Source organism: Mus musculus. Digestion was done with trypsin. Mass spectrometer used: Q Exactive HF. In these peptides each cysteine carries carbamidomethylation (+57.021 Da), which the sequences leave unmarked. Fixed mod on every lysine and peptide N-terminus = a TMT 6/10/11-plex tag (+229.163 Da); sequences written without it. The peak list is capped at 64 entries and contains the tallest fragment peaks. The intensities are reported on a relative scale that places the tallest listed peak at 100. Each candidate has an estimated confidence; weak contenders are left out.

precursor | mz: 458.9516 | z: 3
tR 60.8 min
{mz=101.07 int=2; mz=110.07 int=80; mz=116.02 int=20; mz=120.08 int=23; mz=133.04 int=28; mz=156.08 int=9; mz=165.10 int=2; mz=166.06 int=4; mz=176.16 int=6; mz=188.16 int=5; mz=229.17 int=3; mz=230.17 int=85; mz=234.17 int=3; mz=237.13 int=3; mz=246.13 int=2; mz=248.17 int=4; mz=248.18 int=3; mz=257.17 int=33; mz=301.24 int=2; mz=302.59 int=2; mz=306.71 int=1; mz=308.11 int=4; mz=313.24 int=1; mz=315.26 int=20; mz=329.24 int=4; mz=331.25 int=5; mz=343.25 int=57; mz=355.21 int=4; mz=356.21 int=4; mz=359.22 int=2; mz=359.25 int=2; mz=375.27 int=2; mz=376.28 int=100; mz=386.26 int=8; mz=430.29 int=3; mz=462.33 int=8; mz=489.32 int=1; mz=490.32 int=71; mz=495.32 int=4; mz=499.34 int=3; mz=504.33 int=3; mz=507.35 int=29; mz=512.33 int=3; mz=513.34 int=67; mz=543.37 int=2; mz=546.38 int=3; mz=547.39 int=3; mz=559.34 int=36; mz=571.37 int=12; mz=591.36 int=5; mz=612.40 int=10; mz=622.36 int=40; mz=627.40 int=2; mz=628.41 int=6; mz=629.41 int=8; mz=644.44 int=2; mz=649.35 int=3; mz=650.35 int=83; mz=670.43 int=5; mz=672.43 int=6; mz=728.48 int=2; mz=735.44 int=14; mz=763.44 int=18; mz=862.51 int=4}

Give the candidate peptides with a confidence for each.
1. IFCLVHK (0.99)

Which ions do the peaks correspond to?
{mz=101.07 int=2 unassigned; mz=110.07 int=80 imm. H; mz=116.02 int=20 unassigned; mz=120.08 int=23 imm. F; mz=133.04 int=28 imm. C(cam); mz=156.08 int=9 unassigned; mz=165.10 int=2 unassigned; mz=166.06 int=4 unassigned; mz=176.16 int=6 unassigned; mz=188.16 int=5 unassigned; mz=229.17 int=3 unassigned; mz=230.17 int=85 cleaved tag; mz=234.17 int=3 unassigned; mz=237.13 int=3 int. VH; mz=246.13 int=2 unassigned; mz=248.17 int=4 unassigned; mz=248.18 int=3 unassigned; mz=257.17 int=33 y2^2; mz=301.24 int=2 unassigned; mz=302.59 int=2 unassigned; mz=306.71 int=1 y3^2; mz=308.11 int=4 int. FC; mz=313.24 int=1 unassigned; mz=315.26 int=20 a1; mz=329.24 int=4 unassigned; mz=331.25 int=5 unassigned; mz=343.25 int=57 b1; mz=355.21 int=4 unassigned; mz=356.21 int=4 unassigned; mz=359.22 int=2 unassigned; mz=359.25 int=2 y1-17; mz=375.27 int=2 unassigned; mz=376.28 int=100 y1; mz=386.26 int=8 unassigned; mz=430.29 int=3 unassigned; mz=462.33 int=8 a2; mz=489.32 int=1 unassigned; mz=490.32 int=71 b2; mz=495.32 int=4 y2-18; mz=499.34 int=3 unassigned; mz=504.33 int=3 unassigned; mz=507.35 int=29 unassigned; mz=512.33 int=3 unassigned; mz=513.34 int=67 y2; mz=543.37 int=2 unassigned; mz=546.38 int=3 unassigned; mz=547.39 int=3 unassigned; mz=559.34 int=36 unassigned; mz=571.37 int=12 unassigned; mz=591.36 int=5 unassigned; mz=612.40 int=10 y3; mz=622.36 int=40 a3; mz=627.40 int=2 unassigned; mz=628.41 int=6 unassigned; mz=629.41 int=8 unassigned; mz=644.44 int=2 unassigned; mz=649.35 int=3 unassigned; mz=650.35 int=83 b3; mz=670.43 int=5 unassigned; mz=672.43 int=6 unassigned; mz=728.48 int=2 unassigned; mz=735.44 int=14 a4; mz=763.44 int=18 b4; mz=862.51 int=4 b5}

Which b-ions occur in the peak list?
b1, b2, b3, b4 and b5.